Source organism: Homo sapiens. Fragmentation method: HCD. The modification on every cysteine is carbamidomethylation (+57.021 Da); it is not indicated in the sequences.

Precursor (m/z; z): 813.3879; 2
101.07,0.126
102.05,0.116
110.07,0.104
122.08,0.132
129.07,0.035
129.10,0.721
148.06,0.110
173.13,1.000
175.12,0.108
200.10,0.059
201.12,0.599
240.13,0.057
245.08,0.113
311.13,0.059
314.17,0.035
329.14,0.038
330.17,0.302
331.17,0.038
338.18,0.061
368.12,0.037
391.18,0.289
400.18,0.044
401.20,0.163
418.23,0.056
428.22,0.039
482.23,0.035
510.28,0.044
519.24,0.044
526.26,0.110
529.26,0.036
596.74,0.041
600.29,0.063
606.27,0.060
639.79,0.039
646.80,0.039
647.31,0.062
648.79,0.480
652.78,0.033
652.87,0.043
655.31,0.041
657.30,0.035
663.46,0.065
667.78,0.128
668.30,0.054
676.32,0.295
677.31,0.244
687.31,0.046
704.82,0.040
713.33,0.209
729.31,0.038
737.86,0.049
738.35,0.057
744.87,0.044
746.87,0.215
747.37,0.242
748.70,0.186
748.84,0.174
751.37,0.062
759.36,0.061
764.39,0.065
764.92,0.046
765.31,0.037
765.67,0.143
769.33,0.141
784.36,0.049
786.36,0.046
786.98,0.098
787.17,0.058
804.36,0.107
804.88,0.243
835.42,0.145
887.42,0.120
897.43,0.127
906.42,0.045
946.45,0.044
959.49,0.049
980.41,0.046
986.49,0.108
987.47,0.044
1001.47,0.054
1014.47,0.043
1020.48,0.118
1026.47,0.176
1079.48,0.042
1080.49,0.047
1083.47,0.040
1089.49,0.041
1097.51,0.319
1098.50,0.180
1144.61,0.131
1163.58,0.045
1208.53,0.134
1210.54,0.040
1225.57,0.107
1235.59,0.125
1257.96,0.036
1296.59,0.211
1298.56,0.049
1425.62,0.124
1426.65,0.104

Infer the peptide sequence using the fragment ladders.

Neutral precursor mass: 1624.761 Da, from m/z 813.3879 at charge 2+.

The y series is read from the C-terminus and starts from water plus a proton (19.018):
y? 391.18: +372.16 = a gap consistent with W + W
y? 519.24: +128.06 = Q
y? 606.27: +87.03 = S
y? 769.33: +163.06 = Y
y? 897.43: +128.10 = K
y? 1026.47: +129.04 = E
y? 1097.51: +71.04 = A
y? 1225.57: +128.06 = Q
y? 1296.59: +71.02 = A
y? 1425.62: +129.03 = E
How far from the last y ion to MH+? 200.15 = residues left unassigned

For the b series, read from the N-terminus and start from a proton (1.007):
b2 201.12: +200.11 = possibly L/I + S, or T + V (order not shown)
b3 330.17: +129.05 = E
b4 401.20: +71.03 = A
b5 529.26: +128.06 = Q
b6 600.29: +71.03 = A
b? 1235.59: +635.30 = residues left unassigned
Step from the last b ion to MH+ less water: 372.17 = a gap consistent with W + W

Combined: (200.11 Da)EAQAEKYSQ(372.16 Da). These steps give only the mass of each gap.

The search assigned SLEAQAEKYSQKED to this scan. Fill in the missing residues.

The gap of 200.11 is SL, calculated 200.116.
The gap of 372.16 is KED, calculated 372.164.
Whole peptide: calculated 1624.758 Da, measured 1624.761.

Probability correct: 99%
Matched peaks: 391.18 (y3), 519.24 (y4), 606.27 (y5), 769.33 (y6), 897.43 (y7), 1026.47 (y8), 1097.51 (y9), 1225.57 (y10), 1296.59 (y11), 1425.62 (y12), 713.33 (y12²⁺), 201.12 (b2), 330.17 (b3), 401.20 (b4), 529.26 (b5), 600.29 (b6), 1235.59 (b11), 746.87 (b13²⁺), 245.08 (y2-H2O), 1079.48 (y9-H2O), 1080.49 (y9-NH3), 1208.53 (y10-NH3), 704.82 (y12-NH3²⁺), 737.86 (b13-H2O²⁺), 738.35 (b13-NH3²⁺), 173.13 (a2), 804.88 (prec-NH3²⁺), 200.10 (internal-AQ), 311.13 (internal-EAQ-H2O), 314.17 (internal-LEA), 329.14 (internal-EAQ), 400.18 (internal-EAQA), 101.07 (immonium Q), 102.05 (immonium E), 747.37 (b13²⁺+i)